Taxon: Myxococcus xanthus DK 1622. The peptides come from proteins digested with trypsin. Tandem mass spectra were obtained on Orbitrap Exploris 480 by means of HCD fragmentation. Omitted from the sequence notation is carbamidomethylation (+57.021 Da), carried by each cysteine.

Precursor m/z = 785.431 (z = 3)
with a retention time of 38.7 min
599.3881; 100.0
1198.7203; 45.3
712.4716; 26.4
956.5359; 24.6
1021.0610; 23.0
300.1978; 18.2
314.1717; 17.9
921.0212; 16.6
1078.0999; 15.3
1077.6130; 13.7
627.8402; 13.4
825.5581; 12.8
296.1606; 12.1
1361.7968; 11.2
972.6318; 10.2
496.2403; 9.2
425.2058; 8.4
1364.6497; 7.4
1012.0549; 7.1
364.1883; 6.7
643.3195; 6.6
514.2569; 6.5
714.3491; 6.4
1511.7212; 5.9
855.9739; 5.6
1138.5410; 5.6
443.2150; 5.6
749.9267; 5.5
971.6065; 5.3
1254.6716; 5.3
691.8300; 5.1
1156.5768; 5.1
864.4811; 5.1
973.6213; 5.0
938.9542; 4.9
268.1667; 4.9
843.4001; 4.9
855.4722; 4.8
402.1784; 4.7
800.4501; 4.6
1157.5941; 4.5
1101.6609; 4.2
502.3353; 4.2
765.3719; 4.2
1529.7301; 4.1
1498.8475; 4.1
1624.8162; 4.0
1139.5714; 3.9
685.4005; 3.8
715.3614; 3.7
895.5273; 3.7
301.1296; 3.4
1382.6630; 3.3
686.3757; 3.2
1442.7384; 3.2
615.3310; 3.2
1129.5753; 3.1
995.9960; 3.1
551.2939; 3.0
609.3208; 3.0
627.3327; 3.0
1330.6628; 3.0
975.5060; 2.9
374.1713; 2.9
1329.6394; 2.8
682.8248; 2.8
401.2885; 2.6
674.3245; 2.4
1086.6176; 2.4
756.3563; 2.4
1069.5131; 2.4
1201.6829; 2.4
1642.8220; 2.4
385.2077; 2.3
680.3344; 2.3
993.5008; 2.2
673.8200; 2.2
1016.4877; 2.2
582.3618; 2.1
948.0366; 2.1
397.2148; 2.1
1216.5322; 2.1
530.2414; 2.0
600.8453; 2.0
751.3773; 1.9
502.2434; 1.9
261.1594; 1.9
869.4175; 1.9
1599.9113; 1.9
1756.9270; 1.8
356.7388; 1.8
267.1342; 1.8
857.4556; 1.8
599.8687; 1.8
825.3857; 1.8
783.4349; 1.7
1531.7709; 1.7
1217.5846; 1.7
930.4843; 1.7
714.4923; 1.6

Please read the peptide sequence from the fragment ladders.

Charge 3+ and m/z 785.431 put the neutral mass of the precursor at 2353.271 Da.

y-ion series, C-terminus onward, starting at 19.018 (water plus a proton):
y ion 401.2885: +382.2707 = an unresolved gap
y ion 502.3353: +101.0468 = T
y ion 599.3881: +97.0528 = P
y ion 712.4716: +113.0835 = L/I
y ion 825.5581: +113.0865 = L/I
y ion 972.6318: +147.0737 = F
y ion 1101.6609: +129.0291 = E
y ion 1198.7203: +97.0594 = P
y ion 1361.7968: +163.0765 = Y
y ion 1498.8475: +137.0507 = H
y ion 1599.9113: +101.0638 = T
Beyond the last y ion, up to the whole peptide (MH+): 754.37 = an unresolved gap

b series read N-terminus first; origin at a proton (1.007):
b ion 314.1717: +313.1644 = an unresolved gap
b ion 443.2150: +129.0433 = E
b ion 514.2569: +71.0419 = A
b ion 627.3327: +113.0758 = L/I
b ion 993.5008: +366.1681 = an unresolved gap
b ion 1156.5768: +163.0760 = Y
b ion 1382.6630: +226.0862 = a gap that may be E + P (this step gives no order)
b ion 1529.7301: +147.0671 = F
b ion 1642.8220: +113.0919 = L/I

b 627.3327 plus y 1599.9113 differs from the neutral mass plus two protons by 128.04 = Q

The steps fix {313.1644}EALQTHYPEFLLPT{382.2707}, where a mass stands for residues that they leave open. L is written for L/I.

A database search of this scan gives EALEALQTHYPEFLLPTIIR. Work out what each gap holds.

The gap of 313.1644 is EAL, calculated 313.164.
The gap of 382.2707 is IIR, calculated 382.269.
The whole peptide comes to 2353.268 Da, against 2353.271 measured.

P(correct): 99%
What each peak is:
| m/z | ion |
|---|---|
| 261.1594 | internal FL |
| 296.1606 | b3-H2O |
| 300.1978 | y5 2+ |
| 301.1296 | internal HY |
| 314.1717 | b3 |
| 356.7388 | y6 2+ |
| 374.1713 | internal PEF |
| 385.2077 | internal ALEA |
| 401.2885 | y3 |
| 402.1784 | internal THY |
| 425.2058 | b4-H2O |
| 443.2150 | b4 |
| 496.2403 | b5-H2O |
| 502.3353 | y4 |
| 514.2569 | b5 |
| 582.3618 | y5-NH3 |
| 599.3881 | y5 |
| 599.8687 | y10 2+ |
| 609.3208 | b6-H2O |
| 627.3327 | b6 |
| 682.8248 | b12-H2O 2+ |
| 691.8300 | b12 2+ |
| 712.4716 | y6 |
| 749.9267 | y12 2+ |
| 756.3563 | b13-H2O 2+ |
| 765.3719 | b13 2+ |
| 800.4501 | y13 2+ |
| 825.5581 | y7 |
| 855.4722 | y14-H2O 2+ |
| 855.9739 | y14-NH3 2+ |
| 864.4811 | y14 2+ |
| 921.0212 | y15 2+ |
| 948.0366 | y16-NH3 2+ |
| 956.5359 | y16 2+ |
| 972.6318 | y8 |
| 993.5008 | b9 |
| 1012.0549 | y17-H2O 2+ |
| 1021.0610 | y17 2+ |
| 1077.6130 | y18 2+ |
| 1101.6609 | y9 |
| 1156.5768 | b10 |
| 1198.7203 | y10 |
| 1361.7968 | y11 |
| 1364.6497 | b12-H2O |
| 1382.6630 | b12 |
| 1498.8475 | y12 |
| 1511.7212 | b13-H2O |
| 1529.7301 | b13 |
| 1599.9113 | y13 |
| 1624.8162 | b14-H2O |
| 1642.8220 | b14 |